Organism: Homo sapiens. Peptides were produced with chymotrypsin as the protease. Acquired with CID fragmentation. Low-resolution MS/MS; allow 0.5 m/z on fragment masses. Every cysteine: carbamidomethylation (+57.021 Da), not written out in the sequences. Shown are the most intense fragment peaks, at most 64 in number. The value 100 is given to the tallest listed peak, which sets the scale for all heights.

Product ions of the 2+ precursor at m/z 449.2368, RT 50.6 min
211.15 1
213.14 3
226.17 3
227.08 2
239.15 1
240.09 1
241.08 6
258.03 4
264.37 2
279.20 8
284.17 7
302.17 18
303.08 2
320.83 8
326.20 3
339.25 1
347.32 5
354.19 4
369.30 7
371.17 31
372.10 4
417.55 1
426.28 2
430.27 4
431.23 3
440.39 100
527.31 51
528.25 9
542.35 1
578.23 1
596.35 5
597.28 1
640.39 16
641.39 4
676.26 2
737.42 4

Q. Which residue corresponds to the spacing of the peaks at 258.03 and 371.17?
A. It works out to 113.14, which fits leucine or isoleucine (L/I) (residue mass 113.08).

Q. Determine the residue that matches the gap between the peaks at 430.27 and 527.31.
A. They sit 97.04 apart, and that matches proline (P) (residue mass 97.05).

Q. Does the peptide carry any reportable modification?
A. None to report.

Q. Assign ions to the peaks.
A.
  302.17 y2+
  430.27 y3+
  527.31 y4+
  640.39 y5+
  320.83 y5++
  737.42 y6+
  369.30 y6++
  258.03 b2+
  371.17 b3+
  596.35 b5+
  284.17 y2-H2O+
  241.08 b2-NH3+
  354.19 b3-NH3+
  440.39 parent-H2O++
  372.10 b3+ isotope
  528.25 y4+ isotope
  597.28 b5+ isotope
  641.39 y5+ isotope

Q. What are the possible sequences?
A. CPLPKPW 0.99

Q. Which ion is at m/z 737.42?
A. The identity of the m/z 737.42 peak is y6+: the last 6 residues (PLPKPW), charge 1+.

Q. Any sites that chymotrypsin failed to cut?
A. It has none.

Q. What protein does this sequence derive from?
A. Fructose-bisphosphate aldolase B (ALDOB, P05062), residues 290 to 296.

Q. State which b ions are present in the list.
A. b2, b3 and b5.